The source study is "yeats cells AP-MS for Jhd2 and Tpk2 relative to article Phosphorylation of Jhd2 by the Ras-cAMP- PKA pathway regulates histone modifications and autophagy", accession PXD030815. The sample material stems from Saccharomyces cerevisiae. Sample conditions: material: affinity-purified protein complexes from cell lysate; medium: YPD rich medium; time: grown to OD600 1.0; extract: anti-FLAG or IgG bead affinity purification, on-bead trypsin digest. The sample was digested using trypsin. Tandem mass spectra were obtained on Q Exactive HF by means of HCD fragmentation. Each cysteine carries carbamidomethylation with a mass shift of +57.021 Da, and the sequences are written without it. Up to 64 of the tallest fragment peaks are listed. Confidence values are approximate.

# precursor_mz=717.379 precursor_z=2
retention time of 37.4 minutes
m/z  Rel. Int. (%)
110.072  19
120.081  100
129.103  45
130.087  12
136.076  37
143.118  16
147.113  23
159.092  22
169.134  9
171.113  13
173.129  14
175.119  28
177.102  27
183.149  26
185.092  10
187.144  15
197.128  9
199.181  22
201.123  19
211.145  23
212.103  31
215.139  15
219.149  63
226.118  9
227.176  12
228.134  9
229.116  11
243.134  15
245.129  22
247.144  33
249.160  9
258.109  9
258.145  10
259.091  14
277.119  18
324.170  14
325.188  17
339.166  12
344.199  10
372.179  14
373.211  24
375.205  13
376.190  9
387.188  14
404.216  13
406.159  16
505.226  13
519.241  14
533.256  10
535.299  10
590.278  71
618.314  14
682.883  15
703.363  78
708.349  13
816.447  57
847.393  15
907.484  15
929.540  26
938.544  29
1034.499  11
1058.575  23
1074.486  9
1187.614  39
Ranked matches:
#1 VFEELILGEQEK (99%)
Molecular formula: C65H104N14O22; Intensity explained: 59%; Bonds covered: 9 of 11; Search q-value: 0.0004; From protein: Protein CAJ1 (CAJ1, P39101); Neutral mass: 1432.743 Da; Order not fixed by the main ion series: V1-F2, Q10-E11
Fragment annotation: [(120.08, "F immonium"), (129.10, "y1-H2O"), (130.09, "y1-NH3"), (143.12, "int LG-CO"), (147.11, "y1"), (171.11, "int LG"), (199.18, "int LI-CO"), (215.14, "int EL-CO"), (219.15, "a2"), (227.18, "int LI"), (243.13, "int EL"), (247.14, "b2"), (258.11, "int EQ"), (258.15, "y2-H2O"), (259.09, "int EE"), (277.12, "int FE"), (372.18, "int EEL"), (376.19, "b3"), (387.19, "y3-NH3"), (404.22, "y3"), (406.16, "int FEE"), (505.23, "b4"), (533.26, "y4"), (590.28, "y5"), (618.31, "b5"), (703.36, "y6"), (816.45, "y7"), (929.54, "y8"), (1058.58, "y9"), (1187.61, "y10")]